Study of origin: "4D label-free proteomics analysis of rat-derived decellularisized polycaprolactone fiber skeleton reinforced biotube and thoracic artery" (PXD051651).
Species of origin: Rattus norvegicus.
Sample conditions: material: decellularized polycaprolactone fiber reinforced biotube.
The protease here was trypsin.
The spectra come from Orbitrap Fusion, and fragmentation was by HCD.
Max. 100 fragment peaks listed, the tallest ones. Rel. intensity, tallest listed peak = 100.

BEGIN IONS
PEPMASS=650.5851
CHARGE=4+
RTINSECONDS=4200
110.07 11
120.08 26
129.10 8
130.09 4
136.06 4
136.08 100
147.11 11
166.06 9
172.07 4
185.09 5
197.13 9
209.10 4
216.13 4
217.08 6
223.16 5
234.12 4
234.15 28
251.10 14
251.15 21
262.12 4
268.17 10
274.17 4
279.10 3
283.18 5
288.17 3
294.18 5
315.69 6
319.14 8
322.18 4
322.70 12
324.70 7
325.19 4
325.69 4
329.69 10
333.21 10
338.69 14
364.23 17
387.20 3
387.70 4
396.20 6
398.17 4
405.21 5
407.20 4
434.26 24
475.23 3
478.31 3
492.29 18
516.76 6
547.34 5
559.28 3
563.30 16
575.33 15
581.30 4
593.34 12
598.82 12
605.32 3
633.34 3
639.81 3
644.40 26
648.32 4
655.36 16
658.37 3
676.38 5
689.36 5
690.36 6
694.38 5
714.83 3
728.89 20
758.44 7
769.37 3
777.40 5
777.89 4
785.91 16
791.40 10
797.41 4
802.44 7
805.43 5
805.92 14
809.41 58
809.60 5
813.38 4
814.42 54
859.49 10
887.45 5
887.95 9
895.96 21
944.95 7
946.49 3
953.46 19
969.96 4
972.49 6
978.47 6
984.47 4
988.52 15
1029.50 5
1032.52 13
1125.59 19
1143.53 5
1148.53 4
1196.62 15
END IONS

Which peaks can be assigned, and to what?
147.11: y1+; 234.15: y2+; 333.21: y3+; 434.26: y4+; 547.34: y5+; 274.17: y5++; 644.40: y6+; 322.70: y6++; 758.44: y7+; 859.49: y8+; 988.52: y9+; 1125.59: y10+; 563.30: y10++; 1196.62: y11+; 598.82: y11++; 655.36: y12++; 728.89: y13++; 785.91: y14++; 814.42: y15++; 895.96: y16++; 953.46: y17++; 251.15: b2+; 364.23: b3+; 492.29: b4+; 593.34: b5+; 694.38: b6+; 809.41: b7+; 405.21: b7++; 972.49: b8+; 1029.50: b9+; 1143.53: b10+; 978.47: b17++; 129.10: y1-H2O+; 130.09: y1-NH3+; 216.13: y2-H2O+; 777.40: y14-NH3++; 805.43: y15-H2O++; 805.92: y15-NH3++; 887.45: y16-NH3++; 944.95: y17-NH3++; 575.33: b5-H2O+; 288.17: b5-H2O++; 676.38: b6-H2O+; 338.69: b6-H2O++; 791.40: b7-H2O+; 396.20: b7-H2O++; 969.96: b17-NH3++; 223.16: a2+; 172.07: int. GN; 209.10: int. AH; 217.08: int. TD; 234.12: int. NF-CO; 251.10: int. DY-CO; 262.12: int. NF; 279.10: int. DY; 319.14: int. GNF; 110.07: imm. H; 120.08: imm. F; 136.08: imm. Y; 887.95: y16-NH3++ 13C

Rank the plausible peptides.
IHLQTTDYGNFLAHETNPLTVSK
How sure: 99%

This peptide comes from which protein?
V-type proton ATPase subunit d 2 (Atp6v0d2, Q5FVL0), residues 47 to 69.

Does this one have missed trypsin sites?
There are none.

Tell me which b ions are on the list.
b2, b3, b4, b5, b6, b7, b8, b9, b10 and b17.